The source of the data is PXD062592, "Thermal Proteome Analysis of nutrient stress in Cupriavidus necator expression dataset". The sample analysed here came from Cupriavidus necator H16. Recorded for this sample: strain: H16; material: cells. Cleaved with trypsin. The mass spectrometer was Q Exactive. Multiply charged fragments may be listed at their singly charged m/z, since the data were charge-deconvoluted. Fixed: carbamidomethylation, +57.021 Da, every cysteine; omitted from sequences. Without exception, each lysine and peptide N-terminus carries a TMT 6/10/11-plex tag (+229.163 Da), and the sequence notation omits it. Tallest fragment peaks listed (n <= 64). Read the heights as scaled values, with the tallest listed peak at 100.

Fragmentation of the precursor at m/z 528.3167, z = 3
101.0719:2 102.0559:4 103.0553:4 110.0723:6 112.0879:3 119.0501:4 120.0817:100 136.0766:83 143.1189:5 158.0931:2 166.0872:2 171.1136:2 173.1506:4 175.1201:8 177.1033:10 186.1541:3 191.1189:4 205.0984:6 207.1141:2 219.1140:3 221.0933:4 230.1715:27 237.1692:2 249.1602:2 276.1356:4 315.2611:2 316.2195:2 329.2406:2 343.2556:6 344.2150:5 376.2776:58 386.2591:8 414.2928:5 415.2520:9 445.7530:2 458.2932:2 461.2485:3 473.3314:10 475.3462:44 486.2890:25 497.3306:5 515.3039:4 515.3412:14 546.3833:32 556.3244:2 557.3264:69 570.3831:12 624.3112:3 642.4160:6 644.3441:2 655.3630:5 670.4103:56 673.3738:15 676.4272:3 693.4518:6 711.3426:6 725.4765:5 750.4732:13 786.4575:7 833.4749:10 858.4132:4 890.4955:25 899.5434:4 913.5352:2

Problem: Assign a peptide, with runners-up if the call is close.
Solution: NAAALYGFAVK, probability 0.99

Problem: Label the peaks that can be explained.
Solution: 120.08 imm F, 136.08 imm Y, 143.12 internal AV-28, 171.11 internal AV, 177.10 internal GF-28, 191.12 internal FA-28, 205.10 internal GF, 219.11 internal FA, 221.09 internal YG, 230.17 cleaved tag, 276.14 internal GFA, 316.22 a1, 344.22 b1, 376.28 y1, 415.25 b2, 458.29 a3, 475.35 y2, 486.29 b3, 546.38 y3, 557.33 b4, 642.42 a5, 670.41 b5, 676.43 y4-17, 693.45 y4, 750.47 y5, 833.47 b6, 890.50 b7, 913.54 y6